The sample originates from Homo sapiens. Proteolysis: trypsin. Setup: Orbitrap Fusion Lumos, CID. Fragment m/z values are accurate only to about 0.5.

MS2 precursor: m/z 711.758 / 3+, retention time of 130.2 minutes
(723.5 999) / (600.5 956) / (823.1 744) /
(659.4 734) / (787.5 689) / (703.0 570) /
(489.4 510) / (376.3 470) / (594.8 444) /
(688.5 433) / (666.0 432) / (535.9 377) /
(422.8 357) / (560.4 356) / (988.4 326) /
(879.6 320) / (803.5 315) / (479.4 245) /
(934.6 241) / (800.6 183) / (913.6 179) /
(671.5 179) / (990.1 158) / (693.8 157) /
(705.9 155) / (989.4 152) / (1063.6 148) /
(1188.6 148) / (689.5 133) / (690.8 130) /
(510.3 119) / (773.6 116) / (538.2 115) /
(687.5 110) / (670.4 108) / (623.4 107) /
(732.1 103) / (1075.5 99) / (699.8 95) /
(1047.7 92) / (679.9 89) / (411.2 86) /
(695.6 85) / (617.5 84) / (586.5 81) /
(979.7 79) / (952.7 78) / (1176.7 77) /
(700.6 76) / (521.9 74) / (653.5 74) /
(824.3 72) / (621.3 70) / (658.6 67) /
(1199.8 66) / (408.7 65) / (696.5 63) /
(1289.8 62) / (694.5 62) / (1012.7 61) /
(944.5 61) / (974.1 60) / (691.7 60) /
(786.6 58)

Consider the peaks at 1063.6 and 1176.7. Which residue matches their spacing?
That is a gap of 113.1, so it matches leucine or isoleucine (L/I) (residue mass 113.1).

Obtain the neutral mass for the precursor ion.
The neutral mass is 2132.252 Da, from (m/z − 1.00728) × 3.

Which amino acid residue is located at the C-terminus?
Lysine (K)

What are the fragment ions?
{"376.3": "y1", "489.4": "y2", "560.4": "y3", "688.5": "y4", "803.5": "y5", "934.6": "y6", "1063.6": "y7", "1176.7": "y8", "1289.8": "y9", "422.8": "b3++", "479.4": "b4++", "535.9": "b5++", "1199.8": "b6", "600.5": "b6++", "666.0": "b7++", "723.5": "b8++", "787.5": "b9++", "823.1": "b10++", "879.6": "b11++", "670.4": "y4-H2O", "671.5": "y4-NH3", "687.5": "a2", "705.9": "precursor-H2O+++", "689.5": "y4 13C"}

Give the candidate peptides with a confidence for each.
- [TMT6plex]-K[TMT6plex]QELLEMDQALK[TMT6plex] (prob. 99%)

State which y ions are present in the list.
y1, y2, y3, y4, y5, y6, y7, y8 and y9.